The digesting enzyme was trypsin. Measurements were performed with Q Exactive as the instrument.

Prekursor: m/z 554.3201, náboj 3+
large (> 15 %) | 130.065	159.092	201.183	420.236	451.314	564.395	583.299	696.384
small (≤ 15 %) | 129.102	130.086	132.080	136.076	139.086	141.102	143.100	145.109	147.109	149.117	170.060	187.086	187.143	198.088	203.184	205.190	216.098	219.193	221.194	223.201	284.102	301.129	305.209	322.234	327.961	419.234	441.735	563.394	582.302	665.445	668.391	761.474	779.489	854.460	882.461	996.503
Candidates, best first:
#1 [iTRAQ8plex]-DYIWNTLK[iTRAQ8plex] [0.99]
Modified residues: an iTRAQ 8-plex tag on the N-terminus and an iTRAQ 8-plex tag on K8
Theoretical neutral mass: 1659.9446 Da
Mass error: -3.7 ppm
Cleavages seen: 7 of 7
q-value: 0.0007
Protein: Citrate synthase (CS, I3RLL2)
Location: 241-248
Organism: Ctenopharyngodon idella
Order not shown by the fragments: none
Peak identities: 136.076: Y immonium, 159.092: W immonium, 216.098: internal-NT, 301.129: internal-WN, 305.209: cleaved tag, 420.236: b1, 451.314: y1, 564.395: y2, 583.299: b2, 665.445: y3, 668.391: a3, 696.384: b3, 761.474: y4-H2O, 779.489: y4, 882.461: b4, 996.503: b5